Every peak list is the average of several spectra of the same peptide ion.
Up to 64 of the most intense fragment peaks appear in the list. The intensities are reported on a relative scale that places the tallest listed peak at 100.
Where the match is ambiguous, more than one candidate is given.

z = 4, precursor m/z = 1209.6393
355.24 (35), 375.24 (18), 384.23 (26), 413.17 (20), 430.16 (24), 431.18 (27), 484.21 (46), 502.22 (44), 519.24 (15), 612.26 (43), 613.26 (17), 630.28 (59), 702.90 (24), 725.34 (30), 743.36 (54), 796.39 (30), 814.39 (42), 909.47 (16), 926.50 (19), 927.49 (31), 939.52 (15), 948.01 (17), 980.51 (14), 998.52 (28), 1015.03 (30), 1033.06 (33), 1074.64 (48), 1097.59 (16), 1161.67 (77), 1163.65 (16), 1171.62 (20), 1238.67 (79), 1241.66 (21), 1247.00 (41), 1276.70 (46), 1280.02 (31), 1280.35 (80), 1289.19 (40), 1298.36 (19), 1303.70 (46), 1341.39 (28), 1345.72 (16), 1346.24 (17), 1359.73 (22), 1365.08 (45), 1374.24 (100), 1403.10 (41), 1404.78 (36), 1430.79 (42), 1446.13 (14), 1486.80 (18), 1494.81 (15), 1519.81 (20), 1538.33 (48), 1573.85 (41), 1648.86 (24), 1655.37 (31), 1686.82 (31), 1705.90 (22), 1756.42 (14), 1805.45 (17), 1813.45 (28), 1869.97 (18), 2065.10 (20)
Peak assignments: y3 +VTR 375.24, y9 1074.64, y10 +S 1161.67, y11 +D 1276.70, y12 +K 1404.78, y12^2 702.90, y13 +D 1519.81, y14 +E 1648.86, y16^2 +FV 948.01, y18 +GI 2065.10, y18^2 1033.06, y22^2 1238.67, y23^2 +T 1289.19, y24^2 +L 1345.72, y25^2 +G 1374.24, y26^2 +I 1430.79, y27^2 +Q 1494.81, y28^2 +S 1538.33, y29^2 +A 1573.85, y30^2 +Y 1655.37, y31^2 +T 1705.90, y32^2 +T 1756.42, y33^2 +N 1813.45, y34^2 +I 1869.97, y34^3 1247.00, y35^3 +V 1280.02, y36^3 +A 1303.70, y38^3 +AL 1365.08, b4 431.18, b5 +A 502.22, b6 +Q 630.28, b7 +I 743.36, b8 +A 814.39, b9 +L 927.49, b10 +A 998.52, b11 +V 1097.59, b4-H2O 413.17, b5-H2O 484.21, b6-H2O 612.26, b8-H2O 796.39, b9-H2O 909.47, b10-H2O 980.51, internal ALAV 355.24, internal AQIA 384.23, internal DDAQ 430.16, b6-H2O+i 613.26, y35^3+i 1280.35
Top candidate: SLDDAQIALAVINTTYASQIGLTPAKDGIFVEDKDSPYVNLIVTR
How sure: 99%
Modifications: none
Chemical formula: C216H348N54O71
Bond coverage: 29 of 44
Order not fixed by the main ion series: S1-D4, P24-D27, G28-I29, F30-V31, P37-I42, V43-R45

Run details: The sample originates from Escherichia coli. How were the ions fragmented? By HCD.